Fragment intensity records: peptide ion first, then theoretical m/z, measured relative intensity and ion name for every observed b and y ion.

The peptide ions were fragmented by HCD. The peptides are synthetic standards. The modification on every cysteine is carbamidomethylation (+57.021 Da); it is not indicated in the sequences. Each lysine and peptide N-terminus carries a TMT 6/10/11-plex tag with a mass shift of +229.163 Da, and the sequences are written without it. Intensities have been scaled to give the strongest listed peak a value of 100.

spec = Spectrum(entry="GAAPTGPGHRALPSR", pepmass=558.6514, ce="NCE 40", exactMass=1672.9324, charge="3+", mz_array=[175.119, 262.151, 287.192, 350.217, 358.229, 359.204, 418.746, 429.266, 472.288, 488.264, 495.783, 524.294, 526.319, 543.325, 566.315, 574.818, 601.833, 623.344, 627.366, 658.375, 658.863, 684.388, 694.381, 750.418, 838.462, 975.521, 1131.622, 1245.681], intensity_array=[93, 3, 12, 5, 35, 31, 6, 100, 15, 9, 7, 8, 4, 42, 15, 4, 13, 30, 23, 23, 24, 39, 6, 25, 18, 7, 12, 5], assignment=["y1", "y2", "b1", "y6++", "b2", "y3", "y7++", "b3", "y4", "b9++", "y9++", "y10++", "b4", "y5", "b10++", "y11++", "b11++", "y12++", "b5", "b12++", "y13++", "b6", "y14++", "b14++", "b8", "b9", "b10", "y12"])

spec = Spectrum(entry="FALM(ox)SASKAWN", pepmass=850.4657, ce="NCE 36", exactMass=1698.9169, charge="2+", mz_array=[133.061, 319.140, 377.239, 448.276, 561.360, 655.881, 691.399, 708.395, 747.435, 784.439, 795.427, 834.467, 866.464, 905.504, 953.496, 992.536, 1139.572, 1252.656, 1323.693], intensity_array=[2, 2, 95, 100, 69, 20, 24, 8, 15, 13, 5, 21, 4, 17, 2, 20, 3, 2, 2], assignment=["y1", "y2", "b1", "b2", "b3", "b8++", "b9++", "b4", "y4", "b10++", "b5", "y5", "b6", "y6", "b7", "y7", "y8", "y9", "y10"])

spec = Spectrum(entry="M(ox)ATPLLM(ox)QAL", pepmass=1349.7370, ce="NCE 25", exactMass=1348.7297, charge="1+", mz_array=[377.206, 448.243, 478.233, 549.290, 591.317, 646.343, 759.427, 801.454, 872.511, 902.502, 973.539, 1019.547, 1147.605, 1218.642], intensity_array=[16, 20, 5, 100, 6, 2, 53, 97, 79, 14, 7, 33, 30, 45], assignment=["b1", "b2", "y4", "b3", "y5", "b4", "b5", "y7", "b6", "y8", "y9", "b7", "b8", "b9"])

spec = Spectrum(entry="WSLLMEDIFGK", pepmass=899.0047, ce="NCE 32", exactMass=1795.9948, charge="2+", mz_array=[376.276, 416.250, 433.297, 503.282, 580.366, 616.366, 693.450, 729.450, 808.477, 860.490, 937.519, 989.533, 1068.560, 1104.560, 1181.644, 1217.644, 1294.728, 1364.712, 1381.760, 1421.734], intensity_array=[33, 63, 55, 44, 60, 60, 83, 73, 33, 35, 47, 27, 66, 100, 49, 36, 20, 24, 58, 6], assignment=["y1", "b1", "y2", "b2", "y3", "b3", "y4", "b4", "y5", "b5", "y6", "b6", "y7", "b7", "y8", "b8", "y9", "b9", "y10", "b10"])

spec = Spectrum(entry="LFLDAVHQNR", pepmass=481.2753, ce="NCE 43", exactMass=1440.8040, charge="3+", mz_array=[175.119, 277.643, 289.162, 327.178, 343.254, 362.696, 417.220, 490.323, 554.279, 603.407, 653.348, 718.434, 724.385, 789.471, 839.412, 888.539], intensity_array=[46, 56, 25, 2, 100, 1, 55, 66, 43, 15, 6, 77, 5, 11, 3, 1], assignment=["y1", "y4++", "y2", "y5++", "b1", "y6++", "y3", "b2", "y4", "b3", "y5", "b4", "y6", "b5", "y7", "b6"])

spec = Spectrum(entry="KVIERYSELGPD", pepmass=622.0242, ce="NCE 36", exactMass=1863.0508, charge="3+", mz_array=[134.045, 231.098, 288.119, 294.218, 343.752, 400.294, 401.203, 464.815, 542.866, 587.428, 624.397, 667.913, 732.435, 788.977, 799.581, 817.488, 928.623, 936.442, 1065.485, 1178.569, 1277.637], intensity_array=[1, 100, 40, 8, 10, 6, 3, 7, 8, 3, 2, 7, 90, 42, 1, 91, 2, 3, 3, 4, 4], assignment=["y1", "y2", "y3", "b1++", "b2++", "b3++", "y4", "b4++", "b5++", "b1", "b6++", "b7++", "b8++", "b9++", "b3", "b10++", "b4", "y8", "y9", "y10", "y11"])